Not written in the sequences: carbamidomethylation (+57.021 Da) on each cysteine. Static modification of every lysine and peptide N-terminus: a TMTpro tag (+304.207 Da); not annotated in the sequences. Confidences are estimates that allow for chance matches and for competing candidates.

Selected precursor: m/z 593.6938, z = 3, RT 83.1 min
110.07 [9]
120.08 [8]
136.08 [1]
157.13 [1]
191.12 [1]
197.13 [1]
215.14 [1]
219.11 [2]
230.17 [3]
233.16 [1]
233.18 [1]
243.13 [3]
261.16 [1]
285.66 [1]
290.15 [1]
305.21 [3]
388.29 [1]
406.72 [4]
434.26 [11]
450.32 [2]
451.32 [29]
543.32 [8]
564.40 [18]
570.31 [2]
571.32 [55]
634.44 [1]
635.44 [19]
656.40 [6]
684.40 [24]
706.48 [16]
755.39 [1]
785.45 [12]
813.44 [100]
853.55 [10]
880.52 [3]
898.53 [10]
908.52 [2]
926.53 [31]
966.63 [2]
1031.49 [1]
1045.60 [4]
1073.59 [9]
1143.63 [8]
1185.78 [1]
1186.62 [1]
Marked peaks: 813.44 is b4, 571.32 is b2, 926.53 is b5, 451.32 is y1, 684.40 is b3, 635.44 is y3, 564.40 is y2, 706.48 is y4, 785.45 is a4, 434.26 is b1, 853.55 is y5, 898.53 is a5, 110.07 is imm H, 1073.59 is b6, 120.08 is imm F, 543.32 is a2, 656.40 is a3, 1045.60 is a6, 243.13 is int. LE, 305.21 is whole tag, 219.11 is int. FA, 966.63 is y6, 908.52 is b5-H2O, 290.15 is int. FAA, 215.14 is int. LE-CO, 191.12 is int. FA-CO, 261.16 is int. IF, 233.16 is int. IF-CO
Peptide call: EHLEIFAAIK [secure, 99%]
PTMs: only the fixed ones; Monoisotopic mass: 1778.0588 Da; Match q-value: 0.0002; Precursor neutral mass: 1778.060 Da

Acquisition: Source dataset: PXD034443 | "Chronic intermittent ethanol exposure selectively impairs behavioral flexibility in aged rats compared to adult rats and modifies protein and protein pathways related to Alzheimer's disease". The sample was obtained from Rattus norvegicus. Sample conditions: material: hippocampus; time: young adult (8 weeks old at start); tmt mix: ethanol gavage and water gavage rats; fraction: 8. Digestion: trypsin. The instrument used was Q Exactive HF.